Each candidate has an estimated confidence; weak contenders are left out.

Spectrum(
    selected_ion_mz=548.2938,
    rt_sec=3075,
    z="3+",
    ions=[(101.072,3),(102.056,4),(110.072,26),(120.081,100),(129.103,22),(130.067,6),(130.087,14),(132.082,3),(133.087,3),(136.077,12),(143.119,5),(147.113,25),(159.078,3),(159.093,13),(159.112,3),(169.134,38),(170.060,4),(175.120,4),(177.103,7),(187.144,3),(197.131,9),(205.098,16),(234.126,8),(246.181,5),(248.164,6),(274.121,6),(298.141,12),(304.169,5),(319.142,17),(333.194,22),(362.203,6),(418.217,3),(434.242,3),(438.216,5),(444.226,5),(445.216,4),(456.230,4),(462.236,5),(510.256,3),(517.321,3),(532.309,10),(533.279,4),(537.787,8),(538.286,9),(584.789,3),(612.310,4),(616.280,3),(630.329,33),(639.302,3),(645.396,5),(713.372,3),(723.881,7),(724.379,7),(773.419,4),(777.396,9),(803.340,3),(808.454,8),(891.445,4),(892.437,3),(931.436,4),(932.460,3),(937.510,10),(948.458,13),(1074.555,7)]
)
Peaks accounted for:
169.134	a2
110.072	immonium H
147.113	y1
129.103	y1-H2O
130.087	y1-NH3
159.093	immonium W
136.077	immonium Y
532.309	y5
937.510	y8
197.131	b2
538.286	y9(2+) iso1
808.454	y7
537.787	y9(2+)
724.379	y12(2+) iso1
1074.555	y9
723.881	y12(2+)
362.203	y3
248.164	y2
645.396	y6
102.056	immonium E
773.419	y13(2+)
584.789	b10(2+)
Best candidate: PVWSVHEYLGINTK (confident)
Modified residues: none; Molecular formula: C77H115N19O21; Mass error: +4.9 ppm; Share of listed intensity explained: 41%; Bonds covered: 11 of 13; Protein: Glutamyl-tRNA(Gln) amidotransferase subunit F, mitochondrial (GTF1, P53260); Protein positions: 49-62; Organism: Saccharomyces cerevisiae; Observed mass: 1641.860 Da

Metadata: Sample from Saccharomyces cerevisiae. Sample details: material: mitochondria; genotype: fmp40 deletion; method: Orbitrap Exploris 480, DDA positive mode. Digestion: trypsin. The method of fragmentation was HCD.